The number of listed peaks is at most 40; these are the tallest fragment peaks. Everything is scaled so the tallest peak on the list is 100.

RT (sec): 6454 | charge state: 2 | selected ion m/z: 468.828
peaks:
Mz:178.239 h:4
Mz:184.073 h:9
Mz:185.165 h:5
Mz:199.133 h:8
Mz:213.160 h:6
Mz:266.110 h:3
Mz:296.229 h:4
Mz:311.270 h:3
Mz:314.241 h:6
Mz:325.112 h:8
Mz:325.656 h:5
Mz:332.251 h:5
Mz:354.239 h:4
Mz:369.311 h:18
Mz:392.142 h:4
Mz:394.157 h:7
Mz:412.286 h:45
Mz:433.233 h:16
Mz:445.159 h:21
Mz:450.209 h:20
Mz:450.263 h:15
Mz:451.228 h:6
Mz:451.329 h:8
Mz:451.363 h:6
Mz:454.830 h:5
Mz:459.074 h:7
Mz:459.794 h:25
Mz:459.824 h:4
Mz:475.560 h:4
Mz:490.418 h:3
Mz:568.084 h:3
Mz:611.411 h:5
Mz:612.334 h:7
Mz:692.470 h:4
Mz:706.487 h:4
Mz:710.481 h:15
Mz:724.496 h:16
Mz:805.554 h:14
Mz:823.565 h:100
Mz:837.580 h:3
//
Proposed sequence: VLLAVLPVL (leaning, 70%) or IVIAPVLLV (doubtful, 20%)
What each peak is (top candidate): 611.411 y6+, 724.496 y7+, 837.580 y8+, 213.160 b2+, 706.487 b7+, 805.554 b8+, 185.165 a2+, 459.824 precursor-H2O++

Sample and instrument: Sample: Homo sapiens. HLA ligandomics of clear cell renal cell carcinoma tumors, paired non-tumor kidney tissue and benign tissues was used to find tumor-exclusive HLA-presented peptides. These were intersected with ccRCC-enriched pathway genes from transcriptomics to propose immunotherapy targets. Experimental condition: material: non-tumor kidney tissue; clinical group: non-tumor tissue of ccRCC patient. The peptides were analyzed without enzymatic digestion. Instrument used: LTQ Orbitrap. Fragmentation used: CID.